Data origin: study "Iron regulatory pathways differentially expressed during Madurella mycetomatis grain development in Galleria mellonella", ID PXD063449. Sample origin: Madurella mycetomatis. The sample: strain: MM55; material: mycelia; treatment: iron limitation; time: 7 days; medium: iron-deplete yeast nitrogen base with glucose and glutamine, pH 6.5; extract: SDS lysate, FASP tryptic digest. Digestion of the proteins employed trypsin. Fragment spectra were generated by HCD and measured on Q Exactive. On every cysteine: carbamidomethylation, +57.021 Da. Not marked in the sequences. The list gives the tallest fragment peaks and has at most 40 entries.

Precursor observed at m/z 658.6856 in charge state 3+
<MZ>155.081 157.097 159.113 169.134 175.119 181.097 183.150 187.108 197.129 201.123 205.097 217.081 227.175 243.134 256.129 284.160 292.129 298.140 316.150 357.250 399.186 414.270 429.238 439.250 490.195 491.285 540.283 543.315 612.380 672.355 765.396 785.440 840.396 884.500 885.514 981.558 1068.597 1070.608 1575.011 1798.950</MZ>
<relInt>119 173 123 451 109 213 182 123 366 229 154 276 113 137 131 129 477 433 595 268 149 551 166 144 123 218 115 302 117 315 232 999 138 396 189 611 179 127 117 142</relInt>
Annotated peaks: y3 357.250, y4 414.270, y5 543.315, y6 672.355, y7 785.440, y8 884.500, y9 981.558, y9++ 491.285, y10 1068.597, b2 292.129, b4-H2O 490.195, int. GP 155.081, int. SV-CO 159.113, int. PV-CO 169.134, int. SV 187.108, int. PV 197.129, int. LS 201.123, int. SE 217.081, int. LE 243.134, int. VSP 284.160, int. SEV-H2O 298.140, int. SEV 316.150, int. SEVL 429.238
Hits:
1. YQSEVLSVSPVLEEGPLK (0.99)
PTMs: none
Chemical formula: C89H144N20O30
Monoisotopic mass: 1973.0357 Da
Explained intensity: 75%
Cleavages seen: 9 of 17
Protein: L-ornithine N(5)-monooxygenase [NAD(P)H] (MMYC01_200892, A0A175WGD7)
Location: 172-189
Neutral mass: 1973.035 Da
Order not shown by the fragments: Y1-Q2, S3-V8, P16-K18